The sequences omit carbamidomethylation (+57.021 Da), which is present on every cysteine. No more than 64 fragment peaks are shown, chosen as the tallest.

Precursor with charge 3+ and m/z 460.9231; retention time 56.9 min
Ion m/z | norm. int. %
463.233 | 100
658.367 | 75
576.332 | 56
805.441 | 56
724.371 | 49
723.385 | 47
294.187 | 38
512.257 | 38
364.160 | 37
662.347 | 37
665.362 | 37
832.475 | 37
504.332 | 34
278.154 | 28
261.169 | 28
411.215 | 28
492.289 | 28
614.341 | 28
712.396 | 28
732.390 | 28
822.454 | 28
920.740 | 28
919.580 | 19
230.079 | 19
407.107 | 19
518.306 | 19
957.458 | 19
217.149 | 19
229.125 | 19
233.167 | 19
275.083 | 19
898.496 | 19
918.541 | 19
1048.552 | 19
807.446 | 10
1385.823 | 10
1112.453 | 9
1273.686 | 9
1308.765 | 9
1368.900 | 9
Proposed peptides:
1) KETLSVFLVGCK (fairly confident, 90%)
Mods: only the fixed ones
Precursor error: -0.6 ppm
Neutral mass: 1379.747 Da
Peak labels: 463.23 y4, 658.37 b6, 805.44 b7, 723.39 y6, 364.16 y3, 822.45 y7, 918.54 b8

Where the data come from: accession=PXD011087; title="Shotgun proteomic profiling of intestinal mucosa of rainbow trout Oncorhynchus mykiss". The sample under study is from Oncorhynchus mykiss. Sample conditions: material: posterior intestinal mucosa; treatment: mock exposure (sterile tryptic soya broth); time: 3 days post exposure; extract: FASP tryptic digest. Proteins were subjected to digestion with trypsin. Data were collected on TripleTOF 5600.